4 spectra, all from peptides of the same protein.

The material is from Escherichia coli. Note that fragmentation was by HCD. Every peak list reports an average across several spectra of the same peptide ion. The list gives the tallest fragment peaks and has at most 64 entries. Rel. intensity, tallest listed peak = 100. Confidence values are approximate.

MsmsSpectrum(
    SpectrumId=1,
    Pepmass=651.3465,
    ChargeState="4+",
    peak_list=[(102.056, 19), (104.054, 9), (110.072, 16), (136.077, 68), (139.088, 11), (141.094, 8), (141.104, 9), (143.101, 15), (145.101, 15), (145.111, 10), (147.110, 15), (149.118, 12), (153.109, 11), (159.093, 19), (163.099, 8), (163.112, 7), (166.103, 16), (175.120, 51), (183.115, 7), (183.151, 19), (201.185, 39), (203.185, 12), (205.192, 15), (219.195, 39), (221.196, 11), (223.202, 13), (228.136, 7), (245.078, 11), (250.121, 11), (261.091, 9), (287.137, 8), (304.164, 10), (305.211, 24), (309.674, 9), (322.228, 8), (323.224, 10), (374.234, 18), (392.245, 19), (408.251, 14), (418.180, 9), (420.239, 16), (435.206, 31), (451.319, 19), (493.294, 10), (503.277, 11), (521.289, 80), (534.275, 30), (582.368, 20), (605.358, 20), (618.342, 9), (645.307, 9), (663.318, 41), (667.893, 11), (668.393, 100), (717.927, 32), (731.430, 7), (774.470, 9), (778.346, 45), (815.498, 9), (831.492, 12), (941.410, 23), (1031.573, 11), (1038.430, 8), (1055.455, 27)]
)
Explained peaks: 175.12 = y_1+, 304.16 = y_2+, 435.21 = y_3+, 534.28 = y_4+, 663.32 = y_5+, 778.35 = y_6+, 941.41 = y_7+, 1055.46 = y_8+, 392.25 = b_1+, 521.29 = b_2+, 618.34 = b_3+, 731.43 = b_4+, 582.37 = b_5++, 668.39 = b_7++, 717.93 = b_8++, 774.47 = b_9++, 831.49 = b_10++, 287.14 = y_2-NH3+, 418.18 = y_3-NH3+, 645.31 = y_5-H2O+, 1038.43 = y_8-NH3+, 503.28 = b_2-H2O+, 493.29 = a_2+, 228.14 = int(LN), 245.08 = int(DE), 261.09 = int(ME), 605.36 = int(K(+304.21)GD), 815.50 = int(PIK(+304.21)GD), 102.06 = imm. E, 104.05 = imm. M, 136.08 = imm. Y, 305.21 = cleaved tag
Putative peptide: (+304.21)-SEPIK(+304.21)GDVLNYDEVMER
Confidence in the match: secure, 99%

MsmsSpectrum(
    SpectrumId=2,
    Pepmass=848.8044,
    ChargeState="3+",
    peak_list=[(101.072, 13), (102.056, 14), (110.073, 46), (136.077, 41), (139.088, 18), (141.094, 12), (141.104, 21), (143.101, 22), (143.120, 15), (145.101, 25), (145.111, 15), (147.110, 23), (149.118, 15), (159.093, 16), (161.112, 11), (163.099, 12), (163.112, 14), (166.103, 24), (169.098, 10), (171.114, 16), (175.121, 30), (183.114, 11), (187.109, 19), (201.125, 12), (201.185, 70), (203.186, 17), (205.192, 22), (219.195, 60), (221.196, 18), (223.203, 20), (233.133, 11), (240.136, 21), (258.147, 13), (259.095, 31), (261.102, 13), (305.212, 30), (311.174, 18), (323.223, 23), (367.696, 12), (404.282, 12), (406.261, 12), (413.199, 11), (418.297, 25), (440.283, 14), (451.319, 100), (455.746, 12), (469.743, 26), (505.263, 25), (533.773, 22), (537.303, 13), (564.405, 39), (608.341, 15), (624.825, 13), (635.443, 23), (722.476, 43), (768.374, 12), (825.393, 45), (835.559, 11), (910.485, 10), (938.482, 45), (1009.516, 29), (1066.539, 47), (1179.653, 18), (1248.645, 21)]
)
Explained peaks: 451.32 = y_1+, 564.41 = y_2+, 635.44 = y_3+, 722.48 = y_4+, 835.56 = y_5+, 406.26 = b_1+, 537.30 = b_2+, 608.34 = b_3+, 768.37 = b_4+, 825.39 = b_5+, 938.48 = b_6+, 1009.52 = b_7+, 1066.54 = b_8+, 1248.65 = b_10-H2O+, 910.49 = a_6+, 240.14 = int(GLS-H2O), 258.15 = int(GLS), 305.21 = cleaved tag
Putative peptide: (+304.21)-TMAC(+57.02)GIAGLSVAADSLSAIK(+304.21)
Confidence in the match: secure, 99%

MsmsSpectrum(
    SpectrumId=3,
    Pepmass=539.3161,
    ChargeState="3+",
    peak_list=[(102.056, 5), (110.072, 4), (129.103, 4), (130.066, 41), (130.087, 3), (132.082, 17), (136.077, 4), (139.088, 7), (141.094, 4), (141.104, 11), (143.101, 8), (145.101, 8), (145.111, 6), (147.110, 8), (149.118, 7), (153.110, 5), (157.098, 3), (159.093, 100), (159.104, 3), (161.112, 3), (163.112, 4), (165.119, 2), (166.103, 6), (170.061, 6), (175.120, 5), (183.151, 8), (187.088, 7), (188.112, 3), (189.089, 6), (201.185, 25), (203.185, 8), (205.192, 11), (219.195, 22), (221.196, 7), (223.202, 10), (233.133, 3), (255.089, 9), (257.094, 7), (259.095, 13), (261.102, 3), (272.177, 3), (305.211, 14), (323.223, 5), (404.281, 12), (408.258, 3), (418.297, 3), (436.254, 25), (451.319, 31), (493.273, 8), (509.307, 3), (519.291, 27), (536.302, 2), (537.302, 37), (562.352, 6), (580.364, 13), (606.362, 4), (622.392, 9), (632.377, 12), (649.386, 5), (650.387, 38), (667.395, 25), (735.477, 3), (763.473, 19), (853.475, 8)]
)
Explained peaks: 451.32 = y_1+, 580.36 = y_2+, 667.40 = y_3+, 853.48 = y_4+, 436.25 = b_1+, 537.30 = b_2+, 650.39 = b_3+, 763.47 = b_4+, 562.35 = y_2-H2O+, 649.39 = y_3-H2O+, 519.29 = b_2-H2O+, 632.38 = b_3-H2O+, 408.26 = a_1+, 509.31 = a_2+, 622.39 = a_3+, 735.48 = a_4+, 102.06 = imm. E, 159.09 = imm. W, 305.21 = cleaved tag
Putative peptide: (+304.21)-MTILWSEK(+304.21)
Confidence in the match: secure, 99%

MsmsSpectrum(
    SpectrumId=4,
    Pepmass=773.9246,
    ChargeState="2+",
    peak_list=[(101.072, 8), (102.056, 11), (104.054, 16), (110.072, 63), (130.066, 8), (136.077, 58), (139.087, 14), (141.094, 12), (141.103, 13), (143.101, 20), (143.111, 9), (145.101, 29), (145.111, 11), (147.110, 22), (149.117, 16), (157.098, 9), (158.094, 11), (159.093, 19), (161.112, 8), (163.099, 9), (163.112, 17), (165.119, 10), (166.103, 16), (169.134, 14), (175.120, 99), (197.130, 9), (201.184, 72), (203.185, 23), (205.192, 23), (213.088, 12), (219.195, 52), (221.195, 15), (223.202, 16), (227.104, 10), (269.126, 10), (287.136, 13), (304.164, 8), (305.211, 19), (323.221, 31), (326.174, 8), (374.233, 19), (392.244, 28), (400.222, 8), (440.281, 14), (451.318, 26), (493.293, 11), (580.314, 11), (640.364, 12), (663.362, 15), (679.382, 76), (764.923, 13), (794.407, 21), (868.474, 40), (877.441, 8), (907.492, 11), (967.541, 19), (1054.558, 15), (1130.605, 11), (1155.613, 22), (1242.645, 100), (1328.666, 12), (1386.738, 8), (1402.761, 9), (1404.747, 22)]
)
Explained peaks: 175.12 = y_1+, 304.16 = y_2+, 580.31 = y_4+, 679.38 = y_5+, 794.41 = y_6+, 907.49 = y_7+, 1054.56 = y_8+, 1155.61 = y_9+, 392.24 = b_1+, 493.29 = b_2+, 640.36 = b_3+, 868.47 = b_5+, 967.54 = b_6+, 1130.61 = b_7+, 158.09 = y_1-NH3+, 287.14 = y_2-NH3+, 400.22 = y_3-NH3+, 764.92 = prec-H2O++, 102.06 = imm. E, 136.08 = imm. Y, 305.21 = cleaved tag
Putative peptide: (+304.21)-STFLDVYIER
Confidence in the match: secure, 99%

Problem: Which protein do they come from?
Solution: Formate acetyltransferase 1 (pflB, P09373).

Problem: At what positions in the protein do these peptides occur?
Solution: STFLDVYIER (281-290), MTILWSEK (372-379), SEPIKGDVLNYDEVMER (463-479), TMACGIAGLSVAADSLSAIK (522-541).

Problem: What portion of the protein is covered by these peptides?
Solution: They cover 7% of the protein, 55 of its 760 residues.